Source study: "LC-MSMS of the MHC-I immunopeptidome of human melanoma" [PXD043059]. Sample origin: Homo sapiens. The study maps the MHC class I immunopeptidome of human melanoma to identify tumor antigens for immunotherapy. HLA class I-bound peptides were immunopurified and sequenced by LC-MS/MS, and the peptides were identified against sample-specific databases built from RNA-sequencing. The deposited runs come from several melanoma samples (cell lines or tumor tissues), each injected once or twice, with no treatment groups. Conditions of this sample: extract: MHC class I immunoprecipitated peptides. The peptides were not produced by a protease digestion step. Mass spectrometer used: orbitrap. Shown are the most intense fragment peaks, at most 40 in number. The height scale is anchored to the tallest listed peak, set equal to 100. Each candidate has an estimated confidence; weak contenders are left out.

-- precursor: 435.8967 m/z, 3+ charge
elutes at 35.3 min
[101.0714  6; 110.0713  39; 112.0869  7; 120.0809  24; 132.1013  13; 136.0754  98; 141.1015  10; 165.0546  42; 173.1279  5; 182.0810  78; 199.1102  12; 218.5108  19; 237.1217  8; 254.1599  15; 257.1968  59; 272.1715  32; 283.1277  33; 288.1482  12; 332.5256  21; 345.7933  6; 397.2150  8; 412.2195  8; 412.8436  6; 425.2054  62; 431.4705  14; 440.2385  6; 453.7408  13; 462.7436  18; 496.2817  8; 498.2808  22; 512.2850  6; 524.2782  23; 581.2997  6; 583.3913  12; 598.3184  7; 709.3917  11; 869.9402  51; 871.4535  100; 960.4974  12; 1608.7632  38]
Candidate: RMHVGKNTVTY
How sure: 0.99
Modified residues: none | Monoisotopic mass: 1304.6659 Da | Explained intensity: 44% | Cleavages seen: 9 of 10 | Protein match: Intraflagellar transport protein 70B (IFT70B, Q8N4P2) | Location: 638-648 | Organism: Homo sapiens | Observed mass: 1304.668 Da
Peak annotations: immonium Y at 136.0754, y1 at 182.0810, b3 at 425.2054, immonium H at 110.0713, y2 at 283.1277, b4 at 524.2782, b8 2+ at 462.7436, b8-H2O 2+ at 453.7408, b2 at 288.1482, b6 at 709.3917, b7 2+ at 412.2195, a4 at 496.2817, a3 at 397.2150, immonium R-NH3 at 112.0869, b9 2+ at 512.2850, b5 at 581.2997